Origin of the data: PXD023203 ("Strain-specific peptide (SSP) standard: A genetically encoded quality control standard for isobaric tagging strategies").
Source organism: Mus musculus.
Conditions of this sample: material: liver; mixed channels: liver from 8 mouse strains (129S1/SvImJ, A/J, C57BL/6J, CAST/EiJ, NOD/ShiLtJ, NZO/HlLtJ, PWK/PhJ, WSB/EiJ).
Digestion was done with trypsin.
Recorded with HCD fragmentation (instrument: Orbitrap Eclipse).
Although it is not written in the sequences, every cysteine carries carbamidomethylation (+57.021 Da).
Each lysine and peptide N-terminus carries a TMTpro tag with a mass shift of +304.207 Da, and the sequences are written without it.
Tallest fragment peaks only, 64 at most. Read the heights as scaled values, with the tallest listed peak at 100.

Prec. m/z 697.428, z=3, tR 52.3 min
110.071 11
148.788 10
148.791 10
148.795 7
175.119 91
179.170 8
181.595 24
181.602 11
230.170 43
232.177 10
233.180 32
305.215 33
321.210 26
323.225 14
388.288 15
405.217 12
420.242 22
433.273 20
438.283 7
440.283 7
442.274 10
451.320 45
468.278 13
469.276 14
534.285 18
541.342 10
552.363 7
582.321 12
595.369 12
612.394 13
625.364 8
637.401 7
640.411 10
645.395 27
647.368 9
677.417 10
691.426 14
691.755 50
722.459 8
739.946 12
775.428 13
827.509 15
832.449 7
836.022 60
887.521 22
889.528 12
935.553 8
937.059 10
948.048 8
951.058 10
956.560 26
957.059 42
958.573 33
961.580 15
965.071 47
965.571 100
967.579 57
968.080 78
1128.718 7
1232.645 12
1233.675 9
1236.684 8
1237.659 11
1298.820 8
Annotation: {"175.119": "y1", "612.394": "y5", "722.459": "y10++", "836.022": "y12++", "420.242": "b1", "534.285": "b2", "647.368": "b3", "775.428": "b4", "832.449": "b5", "739.946": "b8++", "595.369": "y5-NH3", "1128.718": "y7-NH3", "1298.820": "y9-NH3", "827.509": "y12-NH3++", "691.426": "precursor-H2O+++", "691.755": "precursor-NH3+++", "438.283": "internal PAIR", "305.215": "cleaved tag"}
Shortlist:
- DNIQGITKPAIRR [almost certain, 99%]
Mods: only the fixed ones
Chemical formula: C79[13C]14H162N24[15N]4O25
Calculated mass: 2089.2617 Da
Intensity explained: 30%
Cleavages seen: 7 of 12
Source protein: Histone H4 (H4c1, P62806)